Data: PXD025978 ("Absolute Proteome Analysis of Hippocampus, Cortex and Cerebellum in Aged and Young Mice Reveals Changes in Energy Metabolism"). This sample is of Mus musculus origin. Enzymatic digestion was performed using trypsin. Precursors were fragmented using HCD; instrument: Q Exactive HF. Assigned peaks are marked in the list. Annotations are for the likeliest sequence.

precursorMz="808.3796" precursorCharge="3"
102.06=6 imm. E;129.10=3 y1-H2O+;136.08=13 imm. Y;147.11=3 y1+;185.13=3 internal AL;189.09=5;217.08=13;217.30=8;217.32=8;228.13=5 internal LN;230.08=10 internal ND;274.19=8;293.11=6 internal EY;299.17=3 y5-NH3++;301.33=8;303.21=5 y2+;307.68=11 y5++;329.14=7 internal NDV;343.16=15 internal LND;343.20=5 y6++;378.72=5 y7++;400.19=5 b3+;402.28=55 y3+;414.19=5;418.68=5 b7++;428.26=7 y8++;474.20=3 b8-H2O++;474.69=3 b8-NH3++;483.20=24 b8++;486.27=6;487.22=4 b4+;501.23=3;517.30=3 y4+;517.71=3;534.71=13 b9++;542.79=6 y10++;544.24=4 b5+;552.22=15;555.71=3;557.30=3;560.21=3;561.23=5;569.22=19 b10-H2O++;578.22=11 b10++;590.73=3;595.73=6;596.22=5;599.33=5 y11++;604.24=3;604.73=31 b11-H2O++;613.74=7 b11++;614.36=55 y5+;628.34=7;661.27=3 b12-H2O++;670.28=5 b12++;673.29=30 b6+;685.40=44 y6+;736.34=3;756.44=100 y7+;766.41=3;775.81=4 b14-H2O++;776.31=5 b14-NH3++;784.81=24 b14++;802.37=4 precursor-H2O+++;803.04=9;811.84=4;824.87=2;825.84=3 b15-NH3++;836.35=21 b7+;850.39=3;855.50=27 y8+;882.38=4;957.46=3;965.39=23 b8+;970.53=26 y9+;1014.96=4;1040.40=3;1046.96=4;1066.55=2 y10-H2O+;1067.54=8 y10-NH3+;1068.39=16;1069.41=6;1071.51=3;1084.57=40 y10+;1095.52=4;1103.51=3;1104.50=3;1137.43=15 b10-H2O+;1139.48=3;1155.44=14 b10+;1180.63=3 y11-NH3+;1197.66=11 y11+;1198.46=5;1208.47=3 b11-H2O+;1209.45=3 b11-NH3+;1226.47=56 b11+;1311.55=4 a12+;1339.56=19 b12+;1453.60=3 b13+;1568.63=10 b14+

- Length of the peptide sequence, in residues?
  It contains 22 residues.

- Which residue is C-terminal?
  It is lysine (K).

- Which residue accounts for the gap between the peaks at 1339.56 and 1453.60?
  The gap is 114.04, which matches asparagine (N), residue mass 114.04.

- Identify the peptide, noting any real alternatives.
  {"RDQSGEYECSALNDVAAPDVRK": 0.99}

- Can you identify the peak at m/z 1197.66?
  For m/z 1197.66, the assignment is y11+: the last 11 residues (LNDVAAPDVRK), charge 1+.

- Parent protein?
  Opioid binding protein/cell adhesion molecule-like (Opcml, G5E8G3), residues 194 to 215.

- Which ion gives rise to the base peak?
  That's y7+ at m/z 756.44, in other words the last 7 residues (AAPDVRK), charge 1+.